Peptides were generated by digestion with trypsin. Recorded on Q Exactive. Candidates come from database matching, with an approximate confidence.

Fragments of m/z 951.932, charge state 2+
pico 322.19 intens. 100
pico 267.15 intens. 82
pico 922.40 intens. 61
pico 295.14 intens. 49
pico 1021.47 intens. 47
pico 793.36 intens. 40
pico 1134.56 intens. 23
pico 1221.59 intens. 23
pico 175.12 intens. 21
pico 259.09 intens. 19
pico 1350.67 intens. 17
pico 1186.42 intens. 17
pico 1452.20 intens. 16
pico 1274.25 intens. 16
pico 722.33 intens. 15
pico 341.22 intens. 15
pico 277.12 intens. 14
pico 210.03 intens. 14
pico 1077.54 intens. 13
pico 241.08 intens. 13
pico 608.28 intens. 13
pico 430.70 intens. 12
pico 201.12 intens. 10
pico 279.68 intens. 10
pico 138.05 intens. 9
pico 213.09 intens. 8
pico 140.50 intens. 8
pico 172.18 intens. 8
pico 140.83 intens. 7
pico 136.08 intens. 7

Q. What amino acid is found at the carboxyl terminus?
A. Arginine, written R.

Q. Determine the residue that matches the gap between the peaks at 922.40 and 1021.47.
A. A residue mass of 99.07, that of valine (V), matches the observed gap of 99.07.

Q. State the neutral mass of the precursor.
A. 1901.849 Da, obtained as 2 × (m/z − 1.00728).

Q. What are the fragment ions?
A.
175.12  y1
322.19  y2
608.28  y5
722.33  y6
793.36  y7
922.40  y8
1021.47  y9
1134.56  y10
1221.59  y11
295.14  b2
267.15  a2
201.12  internal SL
241.08  internal EE-H2O
259.09  internal EE
277.12  internal FE

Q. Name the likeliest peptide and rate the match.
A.
1. FFEEESLVEANGNDFR | 0.99